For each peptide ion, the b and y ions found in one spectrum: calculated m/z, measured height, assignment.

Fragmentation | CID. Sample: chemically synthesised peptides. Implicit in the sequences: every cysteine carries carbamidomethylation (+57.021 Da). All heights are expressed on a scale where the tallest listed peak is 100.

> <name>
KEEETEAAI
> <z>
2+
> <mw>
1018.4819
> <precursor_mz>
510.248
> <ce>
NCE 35
    m/z 203.139 intensidad 11.0 = y2
    m/z 274.176 intensidad 5.0 = y3
    m/z 373.664 intensidad 4.0 = b6++
    m/z 387.187 intensidad 3.0 = b3
    m/z 403.219 intensidad 5.0 = y4
    m/z 409.182 intensidad 15.0 = b7++
    m/z 444.701 intensidad 89.0 = b8++
    m/z 516.230 intensidad 2.0 = b4
    m/z 617.278 intensidad 6.0 = b5
    m/z 633.309 intensidad 2.0 = y6
    m/z 746.320 intensidad 14.0 = b6
    m/z 762.352 intensidad 1.0 = y7
    m/z 817.357 intensidad 34.0 = b7
    m/z 888.395 intensidad 100.0 = b8